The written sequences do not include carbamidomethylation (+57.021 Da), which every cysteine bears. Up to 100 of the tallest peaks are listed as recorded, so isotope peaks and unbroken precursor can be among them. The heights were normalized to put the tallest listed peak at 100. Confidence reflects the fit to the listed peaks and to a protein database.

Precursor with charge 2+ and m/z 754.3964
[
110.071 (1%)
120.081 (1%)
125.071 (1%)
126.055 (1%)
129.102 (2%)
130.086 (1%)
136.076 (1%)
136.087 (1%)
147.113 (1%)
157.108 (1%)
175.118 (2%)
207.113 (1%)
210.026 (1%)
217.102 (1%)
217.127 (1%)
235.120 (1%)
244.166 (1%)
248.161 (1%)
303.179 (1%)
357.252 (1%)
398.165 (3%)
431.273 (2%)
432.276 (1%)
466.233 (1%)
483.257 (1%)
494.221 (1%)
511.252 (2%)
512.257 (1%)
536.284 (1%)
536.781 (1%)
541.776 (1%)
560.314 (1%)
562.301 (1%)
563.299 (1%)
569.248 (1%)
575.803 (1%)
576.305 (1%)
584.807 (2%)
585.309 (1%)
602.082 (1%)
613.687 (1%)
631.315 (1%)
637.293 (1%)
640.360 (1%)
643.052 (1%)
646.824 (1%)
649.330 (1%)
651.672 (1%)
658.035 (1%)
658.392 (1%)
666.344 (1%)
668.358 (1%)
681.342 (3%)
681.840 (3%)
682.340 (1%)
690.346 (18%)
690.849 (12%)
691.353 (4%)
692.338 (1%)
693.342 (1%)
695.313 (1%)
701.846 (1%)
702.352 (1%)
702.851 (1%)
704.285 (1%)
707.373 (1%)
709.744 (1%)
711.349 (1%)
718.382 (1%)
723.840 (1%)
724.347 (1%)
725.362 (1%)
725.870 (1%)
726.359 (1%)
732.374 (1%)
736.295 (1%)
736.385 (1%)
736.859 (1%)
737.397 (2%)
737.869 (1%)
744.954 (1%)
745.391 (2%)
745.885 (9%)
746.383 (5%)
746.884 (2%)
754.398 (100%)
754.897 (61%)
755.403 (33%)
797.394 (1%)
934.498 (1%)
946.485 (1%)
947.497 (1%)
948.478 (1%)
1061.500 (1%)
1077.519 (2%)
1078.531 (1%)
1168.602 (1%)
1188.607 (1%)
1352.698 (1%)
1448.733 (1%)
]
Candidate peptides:
  RYLESLGEEQRK (high, 99%)
Modifications: none
Chemical formula: C64H106N20O22
Explained intensity: 73%
Backbone bonds with an ion: 6 of 11
Species: Mus musculus
Observed mass: 1506.778 Da
Matched peaks:
147.113 y1
431.273 y3
560.314 y4
946.485 y8
1188.607 y10
562.301 b4
649.330 b5
948.478 b8
1077.519 b9
681.342 b11(2+)
129.102 y1-H2O
130.086 y1-NH3
631.315 b5-H2O
466.233 b8-NH3(2+)
745.391 prec-H2O(2+)
745.885 prec-NH3(2+)
754.398 prec(2+)
136.076 immonium Y
432.276 y3+i
681.840 b11(2+)+i
682.340 b11(2+)+2i
746.383 prec-NH3(2+)+i
746.884 prec-NH3(2+)+2i
754.897 prec(2+)+i
755.403 prec(2+)+2i
947.497 y8+i
1078.531 b9+i

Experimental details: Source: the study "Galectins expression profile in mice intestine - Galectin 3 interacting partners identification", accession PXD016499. Species sampled: Mus musculus. Conditions of this sample: strain: C57BL/6; material: jejunum enterocytes. The peptides come from proteins digested with trypsin. Fragmentation method: HCD.